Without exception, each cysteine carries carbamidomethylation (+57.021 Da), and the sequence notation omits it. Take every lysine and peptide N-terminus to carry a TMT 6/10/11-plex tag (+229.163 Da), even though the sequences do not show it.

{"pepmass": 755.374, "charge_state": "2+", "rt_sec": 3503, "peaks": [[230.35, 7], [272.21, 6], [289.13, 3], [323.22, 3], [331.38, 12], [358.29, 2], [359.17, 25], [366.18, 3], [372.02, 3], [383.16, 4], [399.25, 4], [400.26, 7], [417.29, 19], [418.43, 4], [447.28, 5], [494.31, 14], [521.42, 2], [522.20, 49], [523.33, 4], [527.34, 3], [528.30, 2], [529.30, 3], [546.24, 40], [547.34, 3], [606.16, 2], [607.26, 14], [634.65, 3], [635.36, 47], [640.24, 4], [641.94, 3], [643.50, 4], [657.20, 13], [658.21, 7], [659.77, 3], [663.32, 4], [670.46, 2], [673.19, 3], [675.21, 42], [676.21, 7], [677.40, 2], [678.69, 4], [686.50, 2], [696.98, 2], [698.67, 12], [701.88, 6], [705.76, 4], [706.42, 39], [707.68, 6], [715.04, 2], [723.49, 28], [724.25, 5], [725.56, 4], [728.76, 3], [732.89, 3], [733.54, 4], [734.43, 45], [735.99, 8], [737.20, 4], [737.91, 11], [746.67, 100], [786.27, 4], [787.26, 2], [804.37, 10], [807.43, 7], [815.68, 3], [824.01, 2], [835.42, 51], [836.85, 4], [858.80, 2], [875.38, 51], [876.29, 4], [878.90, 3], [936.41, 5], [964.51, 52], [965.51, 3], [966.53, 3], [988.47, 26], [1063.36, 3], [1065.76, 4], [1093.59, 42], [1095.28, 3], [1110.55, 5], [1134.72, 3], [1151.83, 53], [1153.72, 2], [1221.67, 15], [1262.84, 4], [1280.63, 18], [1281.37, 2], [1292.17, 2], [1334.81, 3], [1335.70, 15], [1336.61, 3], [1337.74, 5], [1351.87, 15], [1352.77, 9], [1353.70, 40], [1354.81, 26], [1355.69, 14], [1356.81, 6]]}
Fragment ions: y2-17 272.21; y2 289.13; a1 331.38; b1 359.17; y3-18 399.25; y3-17 400.26; y3 417.29; y3 isotope 418.43; a2 494.31; b2 522.20; b2 isotope 523.33; y4-17 529.30; y4 546.24; y4 isotope 547.34; a3 607.26; b3 635.36; y5-18 657.20; y5 675.21; y5 isotope 676.21; b4 706.42; prec-18^2+ 746.67; y6-18 786.27; y6 804.37; b5 835.42; y7 875.38; y7 isotope 876.29; b6 964.51; b6 isotope 965.51; y8 988.47; b7 1093.59; y9 1151.83; b8 1221.67; b9 1335.70; b9 isotope 1336.61
Proposed peptides:
- EYIAEQ(deam)EQNR	99%
Share of listed intensity explained: 65%
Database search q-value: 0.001
Protein match: Lactate dehydrogenase (PAPYR_7734, A0ABQ8UGB2)
Location: 417-426
Taxon: Paratrimastix pyriformis
Neutral mass: 1508.733 Da

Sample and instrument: The sample is from Paratrimastix pyriformis. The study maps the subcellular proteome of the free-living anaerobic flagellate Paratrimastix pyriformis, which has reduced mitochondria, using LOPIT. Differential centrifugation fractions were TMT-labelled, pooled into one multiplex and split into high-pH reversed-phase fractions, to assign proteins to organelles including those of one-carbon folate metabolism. Conditions of this sample: material: cells; tmt channels: differential centrifugation subcellular fractions (LOPIT). Proteolysis: trypsin. Acquisition details: instrument Orbitrap Fusion, fragmentation CID. Expect fragment mass errors of up to 0.5 m/z.